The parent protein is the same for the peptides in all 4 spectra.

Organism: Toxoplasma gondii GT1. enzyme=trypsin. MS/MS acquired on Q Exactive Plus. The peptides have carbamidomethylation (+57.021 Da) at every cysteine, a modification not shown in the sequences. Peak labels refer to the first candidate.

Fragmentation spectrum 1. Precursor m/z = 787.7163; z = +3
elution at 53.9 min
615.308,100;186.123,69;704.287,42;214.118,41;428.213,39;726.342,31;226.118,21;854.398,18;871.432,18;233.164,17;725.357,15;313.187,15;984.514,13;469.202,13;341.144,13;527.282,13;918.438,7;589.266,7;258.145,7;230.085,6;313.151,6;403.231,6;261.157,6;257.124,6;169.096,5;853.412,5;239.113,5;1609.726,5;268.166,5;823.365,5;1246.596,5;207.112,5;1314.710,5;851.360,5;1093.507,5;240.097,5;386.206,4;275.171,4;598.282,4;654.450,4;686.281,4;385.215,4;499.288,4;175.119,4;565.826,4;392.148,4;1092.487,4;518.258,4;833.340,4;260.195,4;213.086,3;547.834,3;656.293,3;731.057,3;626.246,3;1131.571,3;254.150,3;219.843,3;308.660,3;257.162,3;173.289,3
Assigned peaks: 275.171 [y2 +QK], 403.231 [y3 +Q], 518.258 [y4 +D], 615.308 [y5 +P], 871.432 [y7 +QQ], 984.514 [y8 +L], 1131.571 [y9 +F], 1246.596 [y10 +D], 1609.726 [y13 +SFE], 214.118 [b2 +NV], 313.187 [b3 +V], 428.213 [b4 +D], 527.282 [b5 +V], 257.162 [y2-H2O], 258.145 [y2-NH3], 386.206 [y3-NH3], 598.282 [y5-NH3], 725.357 [y6-H2O], 726.342 [y6-NH3], 853.412 [y7-H2O], 854.398 [y7-NH3], 186.123 [a2], 499.288 [a5], 213.086 [PD internal], 226.118 [PQ internal], 233.164 [FL-CO internal], 257.124 [QQ internal], 261.157 [FL internal], 313.151 [PQS internal], 341.144 [QPD internal], 392.148 [FED internal], 469.202 [QQPD internal], 704.287 [PQSFED internal]
Sequence: NVVDVPQSFEDFLQQPDQQK
Posterior probability: 99%

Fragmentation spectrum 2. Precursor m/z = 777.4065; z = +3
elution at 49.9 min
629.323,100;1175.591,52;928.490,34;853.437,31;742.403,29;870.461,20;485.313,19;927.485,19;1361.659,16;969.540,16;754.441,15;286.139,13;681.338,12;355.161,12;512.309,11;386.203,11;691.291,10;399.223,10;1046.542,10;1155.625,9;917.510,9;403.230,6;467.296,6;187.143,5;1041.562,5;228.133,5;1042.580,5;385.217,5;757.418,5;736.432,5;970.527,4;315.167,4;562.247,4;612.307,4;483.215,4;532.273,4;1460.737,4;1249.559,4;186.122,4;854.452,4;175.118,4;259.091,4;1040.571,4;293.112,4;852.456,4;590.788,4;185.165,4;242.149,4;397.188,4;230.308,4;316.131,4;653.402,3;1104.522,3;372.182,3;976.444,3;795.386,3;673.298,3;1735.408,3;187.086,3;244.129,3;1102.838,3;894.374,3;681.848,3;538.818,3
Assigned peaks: 403.230 [y3 +QQK], 532.273 [y4 +E], 629.323 [y5 +P], 315.167 [y5++], 742.403 [y6 +L], 870.461 [y7 +Q], 969.540 [y8 +V], 1155.625 [y9 +W], 186.122 [b2 +KG], 485.313 [b5 +VSL], 653.402 [b7 +PA], 754.441 [b8 +T], 917.510 [b9 +Y], 1046.542 [b10 +E], 1175.591 [b11 +E], 1361.659 [b12 +W], 681.338 [b12++], 1460.737 [b13 +V], 385.217 [y3-H2O], 386.203 [y3-NH3], 612.307 [y5-NH3], 852.456 [y7-H2O], 853.437 [y7-NH3], 467.296 [b5-H2O], 736.432 [b8-H2O], 228.133 [VQ internal], 242.149 [QL internal], 244.129 [GVS internal], 259.091 [EE internal], 293.112 [YE internal], 316.131 [EW internal], 355.161 [PEQ internal], 483.215 [PEQQ internal], 562.247 [PATYE internal], 691.291 [PATYEE internal]
Sequence: KGVSLPATYEEWVQLPEQQK
Posterior probability: 99%

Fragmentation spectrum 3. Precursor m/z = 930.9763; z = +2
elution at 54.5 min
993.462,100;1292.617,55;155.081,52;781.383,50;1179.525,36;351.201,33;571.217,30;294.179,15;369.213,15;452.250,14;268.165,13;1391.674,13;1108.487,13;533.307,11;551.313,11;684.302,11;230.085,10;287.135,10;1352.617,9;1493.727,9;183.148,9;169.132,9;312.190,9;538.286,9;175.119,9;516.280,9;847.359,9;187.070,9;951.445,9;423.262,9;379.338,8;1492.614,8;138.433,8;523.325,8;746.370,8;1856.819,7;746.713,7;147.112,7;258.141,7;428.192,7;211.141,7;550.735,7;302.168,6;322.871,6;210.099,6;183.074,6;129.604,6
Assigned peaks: 147.112 [y1 +K], 423.262 [y3 +LY], 538.286 [y4 +D], 781.383 [y6 +GW], 993.462 [y8 +PD], 1108.487 [y9 +D], 1179.525 [y10 +A], 1292.617 [y11 +L], 1391.674 [y12 +V], 155.081 [b2 +GP], 268.165 [b3 +L], 369.213 [b4 +T], 351.201 [b4-H2O], 452.250 [b5-H2O], 551.313 [b6-H2O], 183.148 [PL-CO internal], 187.070 [AD internal], 211.141 [PL internal], 294.179 [PLT-H2O internal], 302.168 [TTV internal], 312.190 [PLT internal], 571.217 [PDGWD internal]
Sequence: GPLTTVLADPDGWDLYK
Posterior probability: 99%

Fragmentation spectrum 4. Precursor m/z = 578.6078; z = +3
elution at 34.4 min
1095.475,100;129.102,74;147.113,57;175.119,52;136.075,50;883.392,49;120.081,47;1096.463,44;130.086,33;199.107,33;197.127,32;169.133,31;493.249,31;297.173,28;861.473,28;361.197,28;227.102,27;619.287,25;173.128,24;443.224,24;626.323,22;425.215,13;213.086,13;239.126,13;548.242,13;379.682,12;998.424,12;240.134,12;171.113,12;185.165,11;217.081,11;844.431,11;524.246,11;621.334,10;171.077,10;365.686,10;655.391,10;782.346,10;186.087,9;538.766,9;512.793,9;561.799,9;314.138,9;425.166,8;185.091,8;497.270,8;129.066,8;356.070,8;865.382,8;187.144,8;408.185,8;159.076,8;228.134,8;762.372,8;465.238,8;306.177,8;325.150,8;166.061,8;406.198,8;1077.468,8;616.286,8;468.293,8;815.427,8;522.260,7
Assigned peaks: 175.119 [y1 +R], 361.197 [y2 +W], 619.287 [y4 +EE], 782.346 [y5 +Y], 883.392 [y6 +T], 998.424 [y7 +D], 1095.475 [y8 +P], 548.242 [y8++], 443.224 [b4], 865.382 [y6-H2O], 1077.468 [y8-H2O], 240.134 [b2-H2O], 425.215 [b4-H2O], 621.334 [b6-H2O], 136.075 [imm(Y)]
Sequence: EKGQPVPDTYEEWR
Posterior probability: 99%

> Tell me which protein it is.
Uncharacterized protein (TGGT1_275650, A0A125YZ25).

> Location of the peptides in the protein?
EKGQPVPDTYEEWR (121-134), KGVSLPATYEEWVQLPEQQK (289-308), NVVDVPQSFEDFLQQPDQQK (627-646), GPLTTVLADPDGWDLYK (719-735).

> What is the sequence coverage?
8% (71 of 877 residues).